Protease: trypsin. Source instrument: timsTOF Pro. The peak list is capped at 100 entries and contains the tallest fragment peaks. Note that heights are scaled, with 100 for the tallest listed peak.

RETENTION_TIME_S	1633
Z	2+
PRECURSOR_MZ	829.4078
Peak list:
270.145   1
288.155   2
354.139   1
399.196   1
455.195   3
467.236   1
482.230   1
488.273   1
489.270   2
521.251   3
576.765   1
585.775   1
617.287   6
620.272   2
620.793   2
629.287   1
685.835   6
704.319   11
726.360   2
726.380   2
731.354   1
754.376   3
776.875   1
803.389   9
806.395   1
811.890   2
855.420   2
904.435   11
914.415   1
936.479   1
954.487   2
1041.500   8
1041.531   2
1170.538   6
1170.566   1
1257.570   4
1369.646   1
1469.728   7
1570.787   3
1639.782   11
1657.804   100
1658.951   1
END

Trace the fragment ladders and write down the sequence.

A precursor at m/z 829.4078 with charge 2+ means a neutral mass of 1656.801 Da.

y ladder, starting at 19.018 for water plus a proton, read from the C-terminus:
y(n) 617.287: +598.269 = residues left unassigned
y(n) 704.319: +87.032 = S
y(n) 803.389: +99.070 = V
y(n) 904.435: +101.046 = T
y(n) 1041.500: +137.065 = H
y(n) 1170.538: +129.038 = E
y(n) 1257.570: +87.032 = S
y(n) 1469.728: +212.158 = tentatively L/I + V, order unknown
y(n) 1570.787: +101.059 = T
Going from the last y ion to the whole peptide (MH+): 87.02 = S

The b ladder begins at 1.007 (a proton) and is read from the N-terminus:
b(n) 288.155: +287.148 = tentatively M + R, order unknown
b(n) 488.273: +200.118 = tentatively L/I + S, or T + V, order unknown
b(n) 754.376: +266.103 = tentatively E + H, order unknown
b(n) 855.420: +101.044 = T
b(n) 954.487: +99.067 = V
b(n) 1041.531: +87.044 = S
What remains between the final b ion and the whole peptide (MH+, less water)? 598.27 = residues left unassigned

The complement of y 1469.728 lies 99.07 from b 288.155: V
The complement of y 1257.570 lies 113.09 from b 288.155: L/I

Reading, N- to C-terminus: STVLSEHTVS{598.269} (unresolved stretches are given as masses). Each L may be isoleucine.

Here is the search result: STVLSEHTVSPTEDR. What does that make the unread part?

- PTEDR: calculated 598.271, observed 598.269
The whole peptide comes to 1656.795 Da, against 1656.801 measured.

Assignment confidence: confident
Fragment ions: 1657.804 [parent], 904.435 [y8], 704.319 [y6], 803.389 [y7], 1041.500 [y9], 1469.728 [y13], 1170.538 [y10], 617.287 [y5], 685.835 [y12^2], 1257.570 [y11], 521.251 [y9^2], 754.376 [b7], 1570.787 [y14], 954.487 [b9], 855.420 [b8], 726.380 [a7], 288.155 [b3], 726.360 [y13-H2O^2], 1041.531 [b10], 270.145 [b3-H2O], 585.775 [y10^2], 936.479 [b9-H2O], 776.875 [y14-H2O^2], 576.765 [y10-H2O^2], 488.273 [b5], 629.287 [y11^2], 354.139 [int SEH]